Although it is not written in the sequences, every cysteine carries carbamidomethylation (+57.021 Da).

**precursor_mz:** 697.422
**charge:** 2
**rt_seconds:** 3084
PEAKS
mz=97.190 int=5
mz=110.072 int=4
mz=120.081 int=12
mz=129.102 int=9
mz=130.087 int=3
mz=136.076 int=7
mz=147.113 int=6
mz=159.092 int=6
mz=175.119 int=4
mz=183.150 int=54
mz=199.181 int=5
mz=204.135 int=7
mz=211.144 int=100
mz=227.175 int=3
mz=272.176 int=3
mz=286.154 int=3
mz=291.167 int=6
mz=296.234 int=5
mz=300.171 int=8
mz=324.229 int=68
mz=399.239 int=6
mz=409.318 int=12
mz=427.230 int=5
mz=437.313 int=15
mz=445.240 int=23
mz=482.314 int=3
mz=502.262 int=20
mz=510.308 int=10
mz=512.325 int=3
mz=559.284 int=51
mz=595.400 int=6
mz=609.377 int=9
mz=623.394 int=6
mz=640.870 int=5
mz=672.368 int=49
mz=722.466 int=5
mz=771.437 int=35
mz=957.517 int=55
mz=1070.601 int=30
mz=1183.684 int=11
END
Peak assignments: 129.10 (y1-H2O), 130.09 (y1-NH3), 147.11 (y1), 159.09 (imm(W)), 204.14 (y2), 291.17 (y3), 324.23 (int PII), 427.23 (y5-H2O), 445.24 (y5), 502.26 (y6), 510.31 (int PIIW), 559.28 (y7), 609.38 (b5), 623.39 (int PIIWI), 672.37 (y8), 722.47 (b6)
Best hit: VPIIWILGGPGSGK 0.99
Theoretical neutral mass: 1392.8129 Da | Matched intensity: 42% | Source protein: Inosine triphosphate pyrophosphatase (GEV33_013836, A0A8J6L7N5) | Protein positions: 9-22

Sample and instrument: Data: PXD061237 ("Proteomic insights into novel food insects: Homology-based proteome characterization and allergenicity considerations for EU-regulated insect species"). Recorded for this sample: material: dried whole insect powder. Peptides were produced with trypsin as the protease. Run on Q Exactive HF.